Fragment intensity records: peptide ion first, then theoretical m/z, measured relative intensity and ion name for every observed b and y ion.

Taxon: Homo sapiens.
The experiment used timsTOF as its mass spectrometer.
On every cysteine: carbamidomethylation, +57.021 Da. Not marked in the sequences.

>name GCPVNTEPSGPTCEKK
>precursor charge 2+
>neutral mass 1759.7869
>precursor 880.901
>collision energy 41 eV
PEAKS
414.181 (I=95) (b(4)+)
528.224 (I=55) (b(5)+)
758.314 (I=72) (b(7)+)
762.381 (I=56) (y(6)+)
906.435 (I=63) (y(8)+)
1003.488 (I=100) (y(9)+)
1132.530 (I=9) (y(10)+)
1233.578 (I=92) (y(11)+)
1347.621 (I=35) (y(12)+)
1543.742 (I=91) (y(14)+)

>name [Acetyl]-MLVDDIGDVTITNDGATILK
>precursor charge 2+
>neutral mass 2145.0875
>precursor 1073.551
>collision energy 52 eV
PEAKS
287.142 (I=90) (b(2)+)
373.281 (I=100) (y(3)+)
386.211 (I=96) (b(3)+)
501.238 (I=50) (b(4)+)
545.366 (I=37) (y(5)+)
602.387 (I=57) (y(6)+)
616.265 (I=96) (b(5)+)
717.414 (I=75) (y(7)+)
729.349 (I=61) (b(6)+)
831.457 (I=8) (y(8)+)
901.397 (I=66) (b(8)+)
932.505 (I=46) (y(9)+)
1000.466 (I=32) (b(9)+)
1045.589 (I=55) (y(10)+)
1101.513 (I=42) (b(10)+)
1146.636 (I=66) (y(11)+)
1245.705 (I=8) (y(12)+)
1417.753 (I=8) (y(14)+)
1645.864 (I=19) (y(16)+)

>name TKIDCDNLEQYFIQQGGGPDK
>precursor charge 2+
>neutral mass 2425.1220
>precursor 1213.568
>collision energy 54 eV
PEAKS
416.214 (I=34) (y(4)+)
458.261 (I=36) (b(4)+)
473.235 (I=29) (y(5)+)
530.257 (I=30) (y(6)+)
658.315 (I=100) (y(7)+)
733.319 (I=39) (b(6)+)
786.374 (I=57) (y(8)+)
847.361 (I=13) (b(7)+)
960.445 (I=29) (b(8)+)
1046.526 (I=35) (y(10)+)
1089.488 (I=24) (b(9)+)
1217.547 (I=33) (b(10)+)
1527.678 (I=28) (b(12)+)

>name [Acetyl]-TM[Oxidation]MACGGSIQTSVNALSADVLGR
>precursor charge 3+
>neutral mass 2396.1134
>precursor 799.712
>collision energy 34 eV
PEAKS
232.140 (I=76) (y(2)+)
345.224 (I=32) (y(3)+)
444.293 (I=82) (y(4)+)
508.280 (I=99) (y(10)++)
559.320 (I=81) (y(5)+)
601.330 (I=100) (y(12)++)
630.357 (I=72) (y(6)+)
717.389 (I=54) (y(7)+)
830.473 (I=46) (y(8)+)
901.510 (I=68) (y(9)+)
1015.553 (I=67) (y(10)+)
1114.621 (I=82) (y(11)+)

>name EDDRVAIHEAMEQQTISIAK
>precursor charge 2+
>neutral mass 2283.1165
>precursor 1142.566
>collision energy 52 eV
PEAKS
516.205 (I=100) (b(4)+)
531.350 (I=79) (y(5)+)
686.310 (I=40) (b(6)+)
799.394 (I=51) (b(7)+)
936.453 (I=65) (b(8)+)
1017.557 (I=24) (y(9)+)
1348.678 (I=68) (y(12)+)

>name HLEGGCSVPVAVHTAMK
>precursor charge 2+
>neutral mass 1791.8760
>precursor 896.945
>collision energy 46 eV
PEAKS
251.150 (I=100) (b(2)+)
278.153 (I=65) (y(2)+)
349.190 (I=46) (y(3)+)
450.238 (I=47) (y(4)+)
587.297 (I=82) (y(5)+)
654.266 (I=62) (b(6)+)
686.365 (I=55) (y(6)+)
741.298 (I=22) (b(7)+)
757.403 (I=74) (y(7)+)
840.367 (I=75) (b(8)+)
953.524 (I=49) (y(9)+)
1206.594 (I=24) (b(12)+)

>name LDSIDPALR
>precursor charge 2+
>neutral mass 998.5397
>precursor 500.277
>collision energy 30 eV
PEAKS
316.150 (I=12) (b(3)+)
456.293 (I=100) (y(4)+)
544.261 (I=7) (b(5)+)
571.320 (I=7) (y(5)+)
684.404 (I=22) (y(6)+)
712.351 (I=7) (b(7)+)
771.436 (I=17) (y(7)+)
886.463 (I=8) (y(8)+)

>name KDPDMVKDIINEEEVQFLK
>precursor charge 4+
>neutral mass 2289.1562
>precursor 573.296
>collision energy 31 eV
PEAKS
456.209 (I=73) (b(4)+)
521.766 (I=82) (b(9)++)
535.324 (I=61) (y(4)+)
587.249 (I=43) (b(5)+)
634.392 (I=36) (y(5)+)
686.318 (I=23) (b(6)+)
699.850 (I=93) (b(12)++)
763.435 (I=100) (y(6)+)
892.477 (I=68) (y(7)+)
1021.520 (I=45) (y(8)+)
1042.524 (I=53) (b(9)+)

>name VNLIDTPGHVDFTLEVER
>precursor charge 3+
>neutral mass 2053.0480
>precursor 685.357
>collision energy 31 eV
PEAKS
327.203 (I=27) (b(3)+)
403.230 (I=9) (y(3)+)
440.287 (I=12) (b(4)+)
532.273 (I=13) (y(4)+)
622.817 (I=18) (y(10)++)
645.357 (I=13) (y(5)+)
656.361 (I=22) (b(6)+)
699.854 (I=100) (y(12)++)
750.378 (I=31) (y(13)++)
807.892 (I=36) (y(14)++)
864.434 (I=36) (y(15)++)
893.473 (I=20) (y(7)+)
920.976 (I=18) (y(16)++)
940.475 (I=13) (b(17)++)
1008.500 (I=11) (y(8)+)
1107.568 (I=39) (y(9)+)

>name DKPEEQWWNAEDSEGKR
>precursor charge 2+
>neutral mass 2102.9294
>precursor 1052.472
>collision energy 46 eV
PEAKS
599.267 (I=66) (b(5)+)
727.326 (I=100) (b(6)+)
913.405 (I=51) (b(7)+)
1005.460 (I=71) (y(9)+)
1099.484 (I=65) (b(8)+)
1191.539 (I=57) (y(10)+)

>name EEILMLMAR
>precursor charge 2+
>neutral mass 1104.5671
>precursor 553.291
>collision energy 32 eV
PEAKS
372.177 (I=73) (b(3)+)
377.197 (I=48) (y(3)+)
485.261 (I=19) (b(4)+)
490.281 (I=100) (y(4)+)
616.301 (I=56) (b(5)+)
621.321 (I=68) (y(5)+)
734.405 (I=44) (y(6)+)
847.489 (I=48) (y(7)+)
976.532 (I=39) (y(8)+)

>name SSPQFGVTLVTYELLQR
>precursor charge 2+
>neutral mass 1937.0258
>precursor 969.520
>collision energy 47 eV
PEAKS
400.183 (I=63) (b(4)+)
529.346 (I=68) (y(4)+)
547.251 (I=55) (b(5)+)
604.273 (I=61) (b(6)+)
658.388 (I=100) (y(5)+)
703.341 (I=68) (b(7)+)
804.389 (I=59) (b(8)+)
821.452 (I=9) (y(6)+)
917.473 (I=18) (b(9)+)
922.499 (I=66) (y(7)+)
1016.541 (I=43) (b(10)+)
1021.568 (I=55) (y(8)+)
1117.589 (I=30) (b(11)+)
1134.652 (I=26) (y(9)+)
1235.699 (I=14) (y(10)+)
1280.652 (I=56) (b(12)+)
1334.768 (I=17) (y(11)+)
1391.789 (I=23) (y(12)+)
1538.858 (I=53) (y(13)+)

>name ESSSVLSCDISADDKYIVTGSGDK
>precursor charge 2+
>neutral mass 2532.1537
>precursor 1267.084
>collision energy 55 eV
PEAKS
391.146 (I=21) (b(4)+)
406.193 (I=27) (y(4)+)
463.215 (I=100) (y(5)+)
564.262 (I=43) (y(6)+)
603.298 (I=22) (b(6)+)
663.331 (I=52) (y(7)+)
939.478 (I=56) (y(9)+)
1078.472 (I=29) (b(10)+)
1182.600 (I=65) (y(11)+)
1455.696 (I=17) (y(14)+)

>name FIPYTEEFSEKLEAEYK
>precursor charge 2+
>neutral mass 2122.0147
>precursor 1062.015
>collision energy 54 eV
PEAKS
439.219 (I=17) (y(3)+)
510.256 (I=86) (y(4)+)
622.324 (I=60) (b(5)+)
639.298 (I=100) (y(5)+)
752.383 (I=99) (y(6)+)
1027.477 (I=71) (b(8)+)
1096.552 (I=13) (y(9)+)
1243.620 (I=66) (y(10)+)
1372.663 (I=60) (y(11)+)